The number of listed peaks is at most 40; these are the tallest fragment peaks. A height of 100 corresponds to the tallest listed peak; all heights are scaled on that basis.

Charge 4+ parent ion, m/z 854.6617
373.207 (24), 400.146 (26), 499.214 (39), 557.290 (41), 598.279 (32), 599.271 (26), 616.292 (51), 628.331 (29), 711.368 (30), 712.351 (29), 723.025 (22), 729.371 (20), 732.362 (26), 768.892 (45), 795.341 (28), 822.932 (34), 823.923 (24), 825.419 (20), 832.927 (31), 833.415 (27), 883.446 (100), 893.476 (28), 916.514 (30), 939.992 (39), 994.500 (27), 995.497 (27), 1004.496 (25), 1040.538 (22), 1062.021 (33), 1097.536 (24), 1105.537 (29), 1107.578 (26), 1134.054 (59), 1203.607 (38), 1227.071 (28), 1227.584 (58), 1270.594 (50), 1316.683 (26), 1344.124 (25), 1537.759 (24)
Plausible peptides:
* NTDSVVIFSGEGSDELTQGYIYFHKAPSPEK (confidence 99%)
PTMs: none
Precursor error: -2.3 ppm
Bonds covered: 19 of 30
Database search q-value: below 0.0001
Protein: Asparagine synthetase [glutamine-hydrolyzing] (Asns, Q61024)
Residues: 355-385
Taxon: Mus musculus
Ion assignments:
  373.207 y(3)
  557.290 y(5)
  628.331 y(6)
  893.476 y(8)
  1040.538 y(9)
  1203.607 y(10)
  1316.683 y(11)
  768.892 y(13)^2+
  832.927 y(14)^2+
  883.446 y(15)^2+
  939.992 y(16)^2+
  1004.496 y(17)^2+
  1062.021 y(18)^2+
  1105.537 y(19)^2+
  1134.054 y(20)^2+
  1227.071 y(22)^2+
  1270.594 y(23)^2+
  1344.124 y(24)^2+
  616.292 b(6)
  729.371 b(7)
  823.923 y(14)-18^2+
  995.497 y(17)-18^2+
  400.146 b(4)-18
  499.214 b(5)-18
  598.279 b(6)-18
  599.271 b(6)-17
  711.368 b(7)-18
  712.351 b(7)-17

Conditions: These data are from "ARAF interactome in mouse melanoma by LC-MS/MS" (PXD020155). Species sampled: Mus musculus. Sample details: strain: NRAS-mutated mouse melanoma cells; material: cultured melanoma cells; medium: HAM F-12 with 10% fetal bovine serum; extract: anti-ARAF immunoprecipitation, on-bead tryptic digest. Digest: trypsin. Acquisition details: instrument Q Exactive HF-X, fragmentation HCD.